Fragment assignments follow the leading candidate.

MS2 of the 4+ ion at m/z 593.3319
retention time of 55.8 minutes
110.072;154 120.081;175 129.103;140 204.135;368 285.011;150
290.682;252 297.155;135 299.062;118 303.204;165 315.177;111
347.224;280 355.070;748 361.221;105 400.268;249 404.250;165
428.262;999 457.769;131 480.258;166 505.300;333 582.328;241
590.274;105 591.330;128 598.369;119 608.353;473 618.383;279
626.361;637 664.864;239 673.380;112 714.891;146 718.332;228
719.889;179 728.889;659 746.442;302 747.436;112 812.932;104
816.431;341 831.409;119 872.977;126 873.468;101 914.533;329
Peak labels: 110.072 Imm-H; 120.081 Imm-F; 129.103 y1-H2O; 204.135 y2; 297.155 int(QPA); 303.204 y3; 315.177 b3; 361.221 b7-H2O^2+; 400.268 a4; 404.250 y4; 428.262 b4; 457.769 y9^2+; 505.300 y5; 591.330 b11^2+; 598.369 a6; 608.353 b6-H2O; 618.383 y6; 626.361 b6; 664.864 b12^2+; 719.889 b13-H2O^2+; 728.889 b13^2+; 746.442 y7; 812.932 b15^2+; 816.431 y15^2+; 872.977 y16^2+; 914.533 y9
Potential peptides:
- RASLPTLGFTHFQPAQLTTVGK | almost certain, 99%
PTMs: none; Calculated mass: 2369.2856 Da; Backbone bonds with an ion: 13 of 21; Organism: Homo sapiens

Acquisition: Material from Homo sapiens was analysed. Digestion of the proteins employed trypsin. The peptide ions were fragmented by HCD; the mass spectrometer was Q Exactive.